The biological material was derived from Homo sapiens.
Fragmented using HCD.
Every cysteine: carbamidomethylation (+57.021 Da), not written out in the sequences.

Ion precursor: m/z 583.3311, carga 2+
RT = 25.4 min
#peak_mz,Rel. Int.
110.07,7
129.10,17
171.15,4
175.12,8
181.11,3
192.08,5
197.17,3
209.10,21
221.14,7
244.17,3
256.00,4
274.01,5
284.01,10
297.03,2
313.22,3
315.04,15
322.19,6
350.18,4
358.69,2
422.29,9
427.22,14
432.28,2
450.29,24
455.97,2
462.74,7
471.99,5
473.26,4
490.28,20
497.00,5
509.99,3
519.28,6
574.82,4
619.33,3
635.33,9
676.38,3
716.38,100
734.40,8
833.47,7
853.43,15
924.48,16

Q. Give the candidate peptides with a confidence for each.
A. KIAHPEPAFR, probability 99%

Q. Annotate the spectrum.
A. 175.12 is y1; 322.19 is y2; 490.28 is y4; 619.33 is y5; 716.38 is y6; 358.69 is y6^2; 853.43 is y7; 427.22 is y7^2; 924.48 is y8; 462.74 is y8^2; 519.28 is y9^2; 313.22 is b3; 450.29 is b4; 676.38 is b6; 473.26 is y4-NH3; 350.18 is y6-NH3^2; 432.28 is b4-H2O; 422.29 is a4; 574.82 is precursor-NH3^2; 181.11 is internal-AH-CO; 209.10 is internal-AH; 110.07 is imm(H)

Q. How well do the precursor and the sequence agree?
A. Calc. m/z 583.3275, error +6.2 ppm.

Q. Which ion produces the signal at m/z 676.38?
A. Ion b6 is the peak at m/z 676.38: the first 6 residues (KIAHPE), charge 1+.